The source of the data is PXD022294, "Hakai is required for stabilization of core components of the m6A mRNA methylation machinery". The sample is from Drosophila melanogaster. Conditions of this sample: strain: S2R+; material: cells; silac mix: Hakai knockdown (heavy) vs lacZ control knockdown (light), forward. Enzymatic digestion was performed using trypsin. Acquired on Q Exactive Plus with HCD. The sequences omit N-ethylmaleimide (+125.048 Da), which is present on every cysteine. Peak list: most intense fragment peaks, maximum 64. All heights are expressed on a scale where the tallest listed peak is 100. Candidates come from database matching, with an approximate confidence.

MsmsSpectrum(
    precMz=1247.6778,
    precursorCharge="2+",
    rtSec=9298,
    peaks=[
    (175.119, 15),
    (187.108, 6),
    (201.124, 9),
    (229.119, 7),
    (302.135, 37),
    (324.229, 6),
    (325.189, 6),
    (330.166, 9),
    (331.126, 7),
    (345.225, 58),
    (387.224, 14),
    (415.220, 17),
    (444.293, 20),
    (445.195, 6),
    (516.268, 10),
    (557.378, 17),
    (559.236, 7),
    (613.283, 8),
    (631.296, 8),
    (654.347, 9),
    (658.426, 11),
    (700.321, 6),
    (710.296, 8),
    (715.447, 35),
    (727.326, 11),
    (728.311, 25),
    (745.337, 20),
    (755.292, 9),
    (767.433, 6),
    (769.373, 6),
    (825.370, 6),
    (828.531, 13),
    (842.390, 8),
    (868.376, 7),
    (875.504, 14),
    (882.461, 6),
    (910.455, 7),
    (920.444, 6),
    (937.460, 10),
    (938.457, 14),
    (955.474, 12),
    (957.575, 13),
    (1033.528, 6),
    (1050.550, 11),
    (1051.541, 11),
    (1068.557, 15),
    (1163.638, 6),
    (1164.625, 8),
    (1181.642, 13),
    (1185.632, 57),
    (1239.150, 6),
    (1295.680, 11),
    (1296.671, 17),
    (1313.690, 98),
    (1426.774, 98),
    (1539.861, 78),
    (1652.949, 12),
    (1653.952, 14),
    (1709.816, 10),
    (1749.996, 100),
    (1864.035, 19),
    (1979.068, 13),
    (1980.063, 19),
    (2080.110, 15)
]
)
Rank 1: SVDITDNPILLQCELGTLVGLR
Conf.: fairly high, 90%
Modified residues: only the fixed ones
Chemical formula: C109H184N28O36S
Backbone bonds with an ion: 19 of 21
Source protein: Probable Ufm1-specific protease 2 (Ufsp2, Q9VUR0)
Location: 87-108
Stretches of unproven order: S1-V2, G20-L21
Peak labels: 175.119 y1, 187.108 b2, 201.124 int DI-28, 229.119 int DI, 302.135 b3, 324.229 int PIL, 325.189 int NPI, 330.166 int DIT, 331.126 int TDN, 345.225 y3, 387.224 a4, 415.220 b4, 444.293 y4, 445.195 int DITD, 516.268 b5, 557.378 y5, 613.283 b6-18, 631.296 b6, 658.426 y6, 715.447 y7, 727.326 b7-18, 728.311 b7-17, 745.337 b7, 825.370 b8-17, 828.531 y8, 842.390 b8, 875.504 y15^2, 937.460 b9-18, 955.474 b9, 957.575 y9, 1050.550 b10-18, 1051.541 b10-17, 1068.557 b10, 1163.638 b11-18, 1164.625 b11-17, 1181.642 b11, 1185.632 y10, 1239.150 prec-17^2, 1295.680 y11-18, 1296.671 y11-17, 1313.690 y11, 1426.774 y12, 1539.861 y13, 1652.949 y14, 1653.952 y14 13C, 1749.996 y15, 1864.035 y16, 1979.068 y17, 1980.063 y17 13C, 2080.110 y18